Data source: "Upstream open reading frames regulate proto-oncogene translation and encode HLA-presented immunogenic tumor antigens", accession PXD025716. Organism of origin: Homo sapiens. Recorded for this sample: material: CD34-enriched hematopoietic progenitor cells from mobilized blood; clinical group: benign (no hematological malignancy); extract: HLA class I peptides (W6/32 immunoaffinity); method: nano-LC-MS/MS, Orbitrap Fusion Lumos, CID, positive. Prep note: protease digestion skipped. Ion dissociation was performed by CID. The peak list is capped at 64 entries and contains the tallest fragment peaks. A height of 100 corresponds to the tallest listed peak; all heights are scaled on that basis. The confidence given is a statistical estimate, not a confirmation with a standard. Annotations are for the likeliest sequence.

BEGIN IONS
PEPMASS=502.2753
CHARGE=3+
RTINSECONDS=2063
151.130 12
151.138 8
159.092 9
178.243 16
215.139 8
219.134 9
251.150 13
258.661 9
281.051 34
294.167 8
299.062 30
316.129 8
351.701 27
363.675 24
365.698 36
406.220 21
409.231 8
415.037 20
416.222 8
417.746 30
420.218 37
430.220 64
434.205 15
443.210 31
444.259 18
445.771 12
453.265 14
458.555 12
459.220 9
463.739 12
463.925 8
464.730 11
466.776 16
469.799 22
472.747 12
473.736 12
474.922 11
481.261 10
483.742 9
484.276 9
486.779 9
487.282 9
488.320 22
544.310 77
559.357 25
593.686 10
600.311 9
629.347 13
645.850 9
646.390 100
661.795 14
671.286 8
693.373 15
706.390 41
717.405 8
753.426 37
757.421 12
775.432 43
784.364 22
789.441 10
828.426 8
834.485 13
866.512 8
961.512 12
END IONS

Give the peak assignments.
488.32,y4
559.36,y5
646.39,y6
775.43,y7
961.51,y8
481.26,y8 2+
294.17,b2
544.31,b4
365.70,b5 2+
430.22,b6 2+
473.74,b7 2+
757.42,y7-H2O
472.75,y8-NH3 2+
464.73,b7-H2O 2+
600.31,b10-H2O 2+
159.09,immonium W

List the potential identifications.
HRIHWESASLLR, 0.99

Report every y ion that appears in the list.
y4, y5, y6, y7 and y8.